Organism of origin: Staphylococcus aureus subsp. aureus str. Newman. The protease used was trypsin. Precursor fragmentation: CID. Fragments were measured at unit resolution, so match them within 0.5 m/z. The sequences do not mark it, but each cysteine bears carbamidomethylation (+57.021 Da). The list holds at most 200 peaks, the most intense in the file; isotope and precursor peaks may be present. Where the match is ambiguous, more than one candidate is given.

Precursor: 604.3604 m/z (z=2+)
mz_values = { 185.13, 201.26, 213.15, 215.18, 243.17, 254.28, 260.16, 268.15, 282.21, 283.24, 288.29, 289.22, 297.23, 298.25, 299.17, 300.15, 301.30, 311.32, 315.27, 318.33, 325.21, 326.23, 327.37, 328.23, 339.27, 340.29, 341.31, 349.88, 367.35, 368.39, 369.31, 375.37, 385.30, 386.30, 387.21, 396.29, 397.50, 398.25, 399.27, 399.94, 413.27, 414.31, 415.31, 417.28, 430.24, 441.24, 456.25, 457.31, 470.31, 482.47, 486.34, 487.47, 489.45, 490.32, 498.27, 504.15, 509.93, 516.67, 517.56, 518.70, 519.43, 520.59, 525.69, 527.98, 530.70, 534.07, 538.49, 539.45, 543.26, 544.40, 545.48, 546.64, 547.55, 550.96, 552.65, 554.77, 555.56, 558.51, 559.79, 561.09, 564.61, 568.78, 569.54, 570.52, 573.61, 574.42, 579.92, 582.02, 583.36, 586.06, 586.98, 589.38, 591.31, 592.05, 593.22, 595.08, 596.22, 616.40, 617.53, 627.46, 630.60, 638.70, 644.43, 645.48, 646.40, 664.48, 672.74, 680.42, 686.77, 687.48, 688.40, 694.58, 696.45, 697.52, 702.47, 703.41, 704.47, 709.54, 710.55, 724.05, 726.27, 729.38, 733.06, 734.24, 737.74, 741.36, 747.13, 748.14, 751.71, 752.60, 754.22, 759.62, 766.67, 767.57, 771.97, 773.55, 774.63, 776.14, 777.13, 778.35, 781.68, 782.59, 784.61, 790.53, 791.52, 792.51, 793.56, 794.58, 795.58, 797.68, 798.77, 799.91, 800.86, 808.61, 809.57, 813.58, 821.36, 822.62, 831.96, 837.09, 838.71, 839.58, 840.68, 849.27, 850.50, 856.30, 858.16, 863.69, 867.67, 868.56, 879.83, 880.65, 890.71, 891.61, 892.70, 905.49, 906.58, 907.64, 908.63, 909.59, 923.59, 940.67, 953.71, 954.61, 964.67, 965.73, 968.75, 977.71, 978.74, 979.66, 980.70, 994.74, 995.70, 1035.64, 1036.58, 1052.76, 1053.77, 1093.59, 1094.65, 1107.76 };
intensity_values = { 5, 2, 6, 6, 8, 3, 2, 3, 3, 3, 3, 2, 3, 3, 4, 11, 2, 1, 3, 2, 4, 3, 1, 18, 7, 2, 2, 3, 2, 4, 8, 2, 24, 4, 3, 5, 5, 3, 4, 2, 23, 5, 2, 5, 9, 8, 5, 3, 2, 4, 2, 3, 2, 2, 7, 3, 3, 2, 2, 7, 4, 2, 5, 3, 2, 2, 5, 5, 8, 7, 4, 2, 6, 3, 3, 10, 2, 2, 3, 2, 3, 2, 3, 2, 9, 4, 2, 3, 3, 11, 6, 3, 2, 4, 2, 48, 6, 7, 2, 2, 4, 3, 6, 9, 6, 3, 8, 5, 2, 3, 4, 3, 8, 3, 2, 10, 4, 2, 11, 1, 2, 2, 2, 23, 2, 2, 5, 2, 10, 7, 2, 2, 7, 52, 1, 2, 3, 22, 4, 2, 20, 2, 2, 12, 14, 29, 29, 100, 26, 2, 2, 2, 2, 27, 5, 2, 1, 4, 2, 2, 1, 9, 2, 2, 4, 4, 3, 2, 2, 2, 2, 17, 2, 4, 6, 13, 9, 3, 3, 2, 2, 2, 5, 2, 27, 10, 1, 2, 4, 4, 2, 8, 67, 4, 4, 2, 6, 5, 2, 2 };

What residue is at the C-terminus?
Lysine [K].

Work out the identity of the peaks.
369.31: y3 +TIK(+8); 482.47: y4 +I; 710.55: y6 +NN; 767.57: y7 +G; 880.65: y8 +L; 995.70: y9 +D; 328.23: b3 +VID; 839.58: b8; 1053.77: b10 +TI; 1035.64: b10-H2O; 300.15: a3; 441.24: b4 or y8^2; 595.08: p-H2O^2; 840.68: b8 iso1

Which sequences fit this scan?
VIDLGNNITIK(+8)
Assignment confidence: 99%

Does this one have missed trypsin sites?
None present.

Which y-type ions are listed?
y3, y4, y6, y7, y8 and y9.

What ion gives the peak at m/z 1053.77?
mz=1053.77; ion=b10; description=the first 10 residues (VIDLGNNITI), charge 1+

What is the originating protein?
PhoH-like protein (phoH, A0A0H3KCZ9), residues 65 to 75.